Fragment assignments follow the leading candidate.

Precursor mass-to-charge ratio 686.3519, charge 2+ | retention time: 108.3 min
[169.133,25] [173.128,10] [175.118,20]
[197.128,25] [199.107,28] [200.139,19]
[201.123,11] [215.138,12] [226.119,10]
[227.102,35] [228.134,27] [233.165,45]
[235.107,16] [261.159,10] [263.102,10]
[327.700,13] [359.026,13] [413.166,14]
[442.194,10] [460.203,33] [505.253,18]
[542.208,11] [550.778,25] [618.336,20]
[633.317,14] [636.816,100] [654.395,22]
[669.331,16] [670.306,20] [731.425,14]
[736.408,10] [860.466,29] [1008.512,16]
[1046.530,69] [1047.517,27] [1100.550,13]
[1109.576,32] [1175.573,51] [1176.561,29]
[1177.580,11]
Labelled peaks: 175.118: y1, 505.253: y4, 618.336: y5, 731.425: y6, 860.466: y7, 1046.530: y9, 1175.573: y10, 636.816: y11(2+), 197.128: b2, 169.133: a2, 413.166: internal PEGE, 542.208: internal PEGEE
Peptide: VPEGEEILC[Carbamidomethyl]GIR (0.99)
Modifications: carbamidomethylation on C9
Share of listed intensity explained: 42%
Backbone bonds with an ion: 8 of 11
Precursor neutral mass: 1370.689 Da
Peptide ends: one end was not made by the enzyme
Order taken from the database: G4-E5, C9-I11

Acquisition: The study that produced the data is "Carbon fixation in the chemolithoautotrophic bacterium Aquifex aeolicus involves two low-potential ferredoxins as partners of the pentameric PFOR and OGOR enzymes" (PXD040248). Sample species: Aquifex aeolicus. Recorded for this sample: strain: VF5; material: cells; medium: SME mineral medium with thiosulfate under H2/CO2; time: late exponential phase; extract: total protein extract (5% SDS), S-Trap digestion. The enzyme used for digestion was trypsin. These are HCD spectra acquired on Q Exactive.